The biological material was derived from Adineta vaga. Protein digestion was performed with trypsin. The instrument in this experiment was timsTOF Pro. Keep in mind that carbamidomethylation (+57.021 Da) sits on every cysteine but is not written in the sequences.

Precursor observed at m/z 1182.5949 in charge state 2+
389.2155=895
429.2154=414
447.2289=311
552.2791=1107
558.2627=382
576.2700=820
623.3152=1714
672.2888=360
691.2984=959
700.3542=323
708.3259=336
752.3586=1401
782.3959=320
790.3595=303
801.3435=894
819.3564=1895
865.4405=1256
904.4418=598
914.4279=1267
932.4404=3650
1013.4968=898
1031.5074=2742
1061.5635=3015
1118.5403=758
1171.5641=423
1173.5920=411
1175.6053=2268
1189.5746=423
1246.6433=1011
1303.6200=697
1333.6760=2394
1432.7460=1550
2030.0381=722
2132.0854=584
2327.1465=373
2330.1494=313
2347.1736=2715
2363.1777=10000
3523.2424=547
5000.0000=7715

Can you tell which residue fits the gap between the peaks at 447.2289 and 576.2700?
Gap of 129.0411 observed, consistent with residue mass 129.0426 for glutamate (E).

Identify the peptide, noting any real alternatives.
TMTLEDQIVSANPVLEAYGNAK
Assignment confidence: confident

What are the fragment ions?
- 389.2155: y4
- 429.2154: b4-H2O
- 447.2289: b4
- 552.2791: y5
- 558.2627: b5-H2O
- 576.2700: b5
- 623.3152: y6
- 691.2984: b6
- 752.3586: y7
- 801.3435: b7-H2O
- 819.3564: b7
- 865.4405: y8
- 904.4418: a8
- 914.4279: b8-H2O
- 932.4404: b8
- 1013.4968: b9-H2O
- 1031.5074: b9
- 1061.5635: y10
- 1118.5403: b10
- 1171.5641: b11-H2O
- 1173.5920: parent-H2O++
- 1175.6053: y11
- 1189.5746: b11
- 1246.6433: y12
- 1303.6200: b12
- 1333.6760: y13
- 1432.7460: y14
- 2132.0854: y20

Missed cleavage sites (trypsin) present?
It has none.

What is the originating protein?
Myosin heavy chain (EDS130_LOCUS12759, A0A814DMT6, Adineta ricciae), residues 357 to 378 (not unique: other genes encoding it, 35).